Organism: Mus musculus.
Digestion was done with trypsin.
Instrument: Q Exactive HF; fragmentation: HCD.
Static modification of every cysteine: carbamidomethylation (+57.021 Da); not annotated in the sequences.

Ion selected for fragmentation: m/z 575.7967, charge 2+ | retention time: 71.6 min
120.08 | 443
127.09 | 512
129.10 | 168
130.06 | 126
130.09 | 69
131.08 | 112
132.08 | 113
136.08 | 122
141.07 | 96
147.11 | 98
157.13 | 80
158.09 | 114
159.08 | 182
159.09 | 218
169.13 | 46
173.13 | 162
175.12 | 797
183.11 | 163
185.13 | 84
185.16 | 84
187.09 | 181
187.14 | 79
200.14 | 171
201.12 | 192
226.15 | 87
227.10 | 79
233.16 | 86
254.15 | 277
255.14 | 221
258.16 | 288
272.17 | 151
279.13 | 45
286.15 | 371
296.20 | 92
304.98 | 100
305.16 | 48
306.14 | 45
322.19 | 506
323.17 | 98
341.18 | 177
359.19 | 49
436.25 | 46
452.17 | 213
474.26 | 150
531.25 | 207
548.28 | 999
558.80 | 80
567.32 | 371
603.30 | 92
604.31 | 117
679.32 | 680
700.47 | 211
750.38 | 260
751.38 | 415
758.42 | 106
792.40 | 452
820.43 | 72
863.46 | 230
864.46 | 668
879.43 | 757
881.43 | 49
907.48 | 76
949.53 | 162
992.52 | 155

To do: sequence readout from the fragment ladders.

For the precursor at m/z 575.7967 in charge state 2+, the neutral mass is 1149.579 Da.

y ladder as read from the C-terminus, with water plus a proton (19.018) as the base:
y1 175.12: +156.10 = R
y2 322.19: +147.07 = F
y4 548.28: +226.09 = tentatively E + P, order unknown
y5 679.32: +131.04 = M
y6 792.40: +113.08 = L/I
y7 879.43: +87.03 = S
y8 992.52: +113.09 = L/I
Step from the last y ion to MH+: 158.07 = tentatively A + S, or G + T, order unknown

b ions read from the N-terminal end; the starting point is a proton (1.007):
b2 159.08: +158.07 = tentatively A + S, or G + T, order unknown
b4 359.19: +200.11 = tentatively L/I + S, or T + V, order unknown

Reading, N- to C-terminus: {158.07}LSLM{226.09}FR (unresolved stretches are given as masses). Any L could be I.

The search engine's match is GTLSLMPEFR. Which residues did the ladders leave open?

158.07: GT, 158.069 by calculation
226.09: PE, 226.095 by calculation
Total: 1149.585 Da calculated, 1149.579 Da from the precursor.

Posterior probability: 99%
Peak identities: 120.08 imm F, 131.08 a(2), 141.07 b(2)-18, 158.09 y(1)-17, 159.08 b(2), 173.13 int LS-28, 175.12 y(1), 183.11 int LS-18, 201.12 int LS, 227.10 int PE, 254.15 b(3)-18, 305.16 y(2)-17, 322.19 y(2), 341.18 b(4)-18, 359.19 b(4), 531.25 y(4)-17, 548.28 y(4), 679.32 y(5), 792.40 y(6), 879.43 y(7), 992.52 y(8)